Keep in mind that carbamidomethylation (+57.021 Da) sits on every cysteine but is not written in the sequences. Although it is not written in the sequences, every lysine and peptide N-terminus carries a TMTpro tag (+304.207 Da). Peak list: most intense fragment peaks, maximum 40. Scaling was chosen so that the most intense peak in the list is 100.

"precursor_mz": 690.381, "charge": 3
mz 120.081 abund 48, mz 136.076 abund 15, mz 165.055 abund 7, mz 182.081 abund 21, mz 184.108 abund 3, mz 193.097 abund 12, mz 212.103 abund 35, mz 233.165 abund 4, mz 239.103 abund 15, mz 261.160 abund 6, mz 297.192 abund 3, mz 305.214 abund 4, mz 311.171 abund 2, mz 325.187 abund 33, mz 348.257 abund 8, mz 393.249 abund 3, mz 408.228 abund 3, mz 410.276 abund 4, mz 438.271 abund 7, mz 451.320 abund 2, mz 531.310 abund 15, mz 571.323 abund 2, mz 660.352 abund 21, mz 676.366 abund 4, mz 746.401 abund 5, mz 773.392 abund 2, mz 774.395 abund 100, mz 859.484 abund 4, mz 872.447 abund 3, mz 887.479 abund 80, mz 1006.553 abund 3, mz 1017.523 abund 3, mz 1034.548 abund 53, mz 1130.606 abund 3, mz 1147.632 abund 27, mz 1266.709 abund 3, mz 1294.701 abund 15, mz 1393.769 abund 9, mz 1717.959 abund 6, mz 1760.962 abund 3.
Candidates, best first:
1. PEENIFLFVPNLIGY | 99%
Chemical formula: C94[13C]7H150N18[15N]2O26 | Monoisotopic mass: 2068.1206 Da | Matched intensity: 92% | Bonds covered: 11 of 14 | Protein match: CDP-diacylglycerol--inositol 3-phosphatidyltransferase (Cdipt, P70500) | Species: Rattus norvegicus | Stretches of unproven order: P1-E2, P10-L12
Interpreted peaks:
182.081 y1
239.103 y2
676.366 y6
531.310 b2
660.352 b3
774.395 b4
887.479 b5
1034.548 b6
1147.632 b7
1294.701 b8
1393.769 b9
1717.959 b12
1017.523 b6-NH3
1130.606 b7-NH3
746.401 a4
859.484 a5
1006.553 a6
1266.709 a8
184.108 int(PN-CO)
212.103 int(PN)
233.165 int(IF-CO)
261.160 int(IF)
311.171 int(VPN)
325.187 int(PNL)
408.228 int(FLF)
438.271 int(PNLI)
120.081 F immonium
136.076 Y immonium
305.214 cleaved tag

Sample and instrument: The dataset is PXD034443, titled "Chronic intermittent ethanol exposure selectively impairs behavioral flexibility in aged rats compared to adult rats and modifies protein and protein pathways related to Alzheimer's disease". Taxonomy: Rattus norvegicus. Recorded for this sample: material: hippocampus; time: aged (70 weeks old at start); tmt mix: ethanol gavage and water gavage rats; fraction: 11. Protease: trypsin. Acquired on Q Exactive HF.